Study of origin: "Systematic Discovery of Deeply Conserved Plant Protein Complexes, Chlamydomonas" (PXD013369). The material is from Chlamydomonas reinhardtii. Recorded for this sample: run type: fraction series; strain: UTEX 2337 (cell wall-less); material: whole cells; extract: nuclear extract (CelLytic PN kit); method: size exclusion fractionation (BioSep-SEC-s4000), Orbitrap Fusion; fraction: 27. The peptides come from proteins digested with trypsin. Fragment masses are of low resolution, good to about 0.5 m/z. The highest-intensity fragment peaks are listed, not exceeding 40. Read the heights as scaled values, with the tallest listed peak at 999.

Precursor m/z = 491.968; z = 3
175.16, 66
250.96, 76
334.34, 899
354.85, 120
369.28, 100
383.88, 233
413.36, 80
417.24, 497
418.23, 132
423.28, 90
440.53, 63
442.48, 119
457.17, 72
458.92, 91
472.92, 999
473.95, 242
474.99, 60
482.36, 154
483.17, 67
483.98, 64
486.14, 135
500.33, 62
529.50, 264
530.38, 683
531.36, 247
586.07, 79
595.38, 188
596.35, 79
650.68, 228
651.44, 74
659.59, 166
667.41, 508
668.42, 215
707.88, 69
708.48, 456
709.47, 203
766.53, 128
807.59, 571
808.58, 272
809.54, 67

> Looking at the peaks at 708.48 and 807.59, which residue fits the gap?
A gap of 99.11 fits valine (V), residue mass 99.07.

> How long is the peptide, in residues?
Its length is 12 residues.

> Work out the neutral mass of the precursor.
Evaluating 3 × (m/z − 1.00728) gives 1472.882 Da.

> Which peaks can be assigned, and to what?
{"y1 +R": 175.16, "y3 +LE": 417.24, "y4 +I": 530.38, "y5 +H": 667.41, "y5^2": 334.34, "y6 +V": 766.53, "y6^2": 383.88, "y7^2 +L": 440.53, "y11^2": 659.59, "b4": 482.36, "b5 +L": 595.38, "b6 +L": 708.48, "b6^2": 354.85, "b7 +V": 807.59, "b8^2 +H": 472.92, "b9^2 +I": 529.50, "b10^2 +L": 586.07, "b11^2 or y11-18^2": 650.68, "precursor-18^3": 486.14, "y3 13C": 418.23, "b4 13C": 483.17, "y4 13C": 531.36, "b5 13C": 596.35, "y5 13C": 668.42, "b6 13C": 709.47, "b7 13C": 808.58}

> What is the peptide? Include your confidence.
1. RPVELLVHILER, 99%

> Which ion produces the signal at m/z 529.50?
That's b9^2 at m/z 529.50, in other words the first 9 residues (RPVELLVHI), charge 2+.